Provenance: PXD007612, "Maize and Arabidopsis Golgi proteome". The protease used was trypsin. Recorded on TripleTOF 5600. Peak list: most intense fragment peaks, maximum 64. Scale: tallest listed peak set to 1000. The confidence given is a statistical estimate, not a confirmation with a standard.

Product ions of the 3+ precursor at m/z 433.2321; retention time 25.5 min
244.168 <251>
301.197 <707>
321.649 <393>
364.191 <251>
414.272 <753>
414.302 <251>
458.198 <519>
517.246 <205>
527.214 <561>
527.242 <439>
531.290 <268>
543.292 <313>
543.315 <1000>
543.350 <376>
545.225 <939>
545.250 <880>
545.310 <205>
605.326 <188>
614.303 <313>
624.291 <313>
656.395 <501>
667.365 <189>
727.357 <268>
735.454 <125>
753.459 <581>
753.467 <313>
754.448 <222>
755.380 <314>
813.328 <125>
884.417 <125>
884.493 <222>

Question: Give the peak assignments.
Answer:
y2 244.168
y3 301.197
y4 414.272
y5 543.315
y6 656.395
y7 753.459
b4 458.198
b5 545.225
b6++ 321.649
b7 755.380
b8 884.417
y7-H2O 735.454
b5-H2O 527.214
b6-H2O 624.291
a5 517.246

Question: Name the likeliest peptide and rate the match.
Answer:
* ERGDSPLELGPK [secure, 99%]

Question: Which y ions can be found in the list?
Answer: y2, y3, y4, y5, y6 and y7.

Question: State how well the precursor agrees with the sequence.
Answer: The calculated m/z equals 433.2297; accordingly, the error equals +5.5 ppm.

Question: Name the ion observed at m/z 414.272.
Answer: The peak at m/z 414.272 comes from y4, that is, the last 4 residues (LGPK), charge 1+.